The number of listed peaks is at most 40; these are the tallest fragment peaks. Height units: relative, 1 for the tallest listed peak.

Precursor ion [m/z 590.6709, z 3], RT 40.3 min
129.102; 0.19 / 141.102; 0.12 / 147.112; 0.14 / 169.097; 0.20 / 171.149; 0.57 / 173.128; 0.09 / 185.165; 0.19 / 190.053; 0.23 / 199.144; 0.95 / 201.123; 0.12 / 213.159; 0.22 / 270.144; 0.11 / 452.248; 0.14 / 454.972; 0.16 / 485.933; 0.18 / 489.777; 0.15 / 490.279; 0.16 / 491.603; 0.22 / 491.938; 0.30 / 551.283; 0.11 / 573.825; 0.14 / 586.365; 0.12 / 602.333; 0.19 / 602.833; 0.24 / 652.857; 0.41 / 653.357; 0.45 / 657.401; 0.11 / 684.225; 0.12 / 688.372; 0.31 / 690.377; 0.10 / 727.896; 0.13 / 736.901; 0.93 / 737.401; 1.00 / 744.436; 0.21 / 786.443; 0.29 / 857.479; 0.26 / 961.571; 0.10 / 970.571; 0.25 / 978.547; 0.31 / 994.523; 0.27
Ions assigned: 586.365 y6; 657.401 y7; 744.436 y8; 978.547 y10; 489.777 y10(2+); 573.825 y12(2+); 602.333 y13(2+); 652.857 y14(2+); 688.372 y15(2+); 736.901 y16(2+); 491.603 y16(3+); 786.443 y17(2+); 199.144 b2; 727.896 y16-H2O(2+); 171.149 a2; 141.102 int(PA-CO); 169.097 int(PA); 270.144 int(PAT); 490.279 y10(2+) iso1; 491.938 y16(3+) iso1; 602.833 y13(2+) iso1; 653.357 y14(2+) iso1; 737.401 y16(2+) iso1
Assignment: VVVPATGPAPHSAGAGLLR (0.99)
Modifications: none
Species: Homo sapiens
Measured neutral mass: 1768.991 Da
Order taken from the database: P8-A9, P10-H11, G14-R19

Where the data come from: The sample was obtained from Homo sapiens. The fragmentation method was HCD.